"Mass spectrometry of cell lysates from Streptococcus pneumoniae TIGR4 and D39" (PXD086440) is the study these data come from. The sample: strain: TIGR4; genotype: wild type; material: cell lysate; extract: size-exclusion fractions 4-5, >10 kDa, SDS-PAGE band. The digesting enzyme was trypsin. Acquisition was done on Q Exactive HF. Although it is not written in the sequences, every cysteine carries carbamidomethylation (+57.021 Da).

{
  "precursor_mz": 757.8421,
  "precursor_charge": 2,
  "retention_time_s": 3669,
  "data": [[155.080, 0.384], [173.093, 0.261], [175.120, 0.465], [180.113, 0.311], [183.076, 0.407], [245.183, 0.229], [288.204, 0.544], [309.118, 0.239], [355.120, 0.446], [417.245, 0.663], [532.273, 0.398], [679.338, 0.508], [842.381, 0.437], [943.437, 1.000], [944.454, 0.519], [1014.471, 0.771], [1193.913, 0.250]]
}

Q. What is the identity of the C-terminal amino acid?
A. It is arginine (R).

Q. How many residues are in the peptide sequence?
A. Number of residues: 13.

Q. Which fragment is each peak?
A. [(175.12, "y1 +R"), (288.20, "y2 +I"), (417.25, "y3 +E"), (532.27, "y4 +D"), (679.34, "y5 +F"), (943.44, "y7 +TY"), (1014.47, "y8 +A"), (183.08, "b2-H2O"), (355.12, "b4-H2O"), (173.09, "a2")]

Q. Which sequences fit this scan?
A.
1) EAGDQATYFDEIR - high

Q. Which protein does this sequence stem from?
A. Endo-alpha-N-acetylgalactosaminidase (SP_0368, Q2MGH6, Streptococcus pneumoniae), residues 1198 to 1210.

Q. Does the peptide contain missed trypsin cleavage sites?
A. No missed cleavages.

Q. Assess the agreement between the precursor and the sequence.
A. +0.8 ppm, based on a calculated m/z of 757.8415.